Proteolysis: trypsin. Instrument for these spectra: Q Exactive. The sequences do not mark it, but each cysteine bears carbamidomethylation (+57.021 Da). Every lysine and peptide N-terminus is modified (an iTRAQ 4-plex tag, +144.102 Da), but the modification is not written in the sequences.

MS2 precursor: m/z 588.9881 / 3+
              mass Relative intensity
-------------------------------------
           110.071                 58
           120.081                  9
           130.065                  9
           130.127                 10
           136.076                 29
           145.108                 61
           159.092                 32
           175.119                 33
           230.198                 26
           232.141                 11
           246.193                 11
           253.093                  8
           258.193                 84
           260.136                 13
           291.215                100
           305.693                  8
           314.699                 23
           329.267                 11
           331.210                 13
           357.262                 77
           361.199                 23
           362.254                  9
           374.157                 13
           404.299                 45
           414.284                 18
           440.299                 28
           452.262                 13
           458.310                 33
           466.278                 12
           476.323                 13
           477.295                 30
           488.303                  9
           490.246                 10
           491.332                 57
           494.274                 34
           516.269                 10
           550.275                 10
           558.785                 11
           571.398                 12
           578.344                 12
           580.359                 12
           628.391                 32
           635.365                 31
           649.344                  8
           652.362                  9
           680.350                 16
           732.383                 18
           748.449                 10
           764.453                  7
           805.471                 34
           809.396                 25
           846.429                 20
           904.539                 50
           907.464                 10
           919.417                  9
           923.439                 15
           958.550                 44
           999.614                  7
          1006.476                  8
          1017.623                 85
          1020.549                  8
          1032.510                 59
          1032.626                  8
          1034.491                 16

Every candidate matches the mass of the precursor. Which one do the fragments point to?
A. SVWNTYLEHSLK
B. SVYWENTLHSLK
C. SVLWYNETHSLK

B - SVYWENTLHSLK. For the b and y ions, the match counts are 8 for A, 11 for B and 8 for C.

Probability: 99%
Annotation: 291.215: y1; 404.299: y2; 491.332: y3; 628.391: y4; 314.699: y4²⁺; 232.141: b1; 331.210: b2; 494.274: b3; 680.350: b4; 809.396: b5; 923.439: b6; 305.693: y4-H2O²⁺; 1006.476: b7-H2O; 466.278: a3; 652.362: a4; 110.071: immonium H; 136.076: immonium Y; 159.092: immonium W; 145.108: whole tag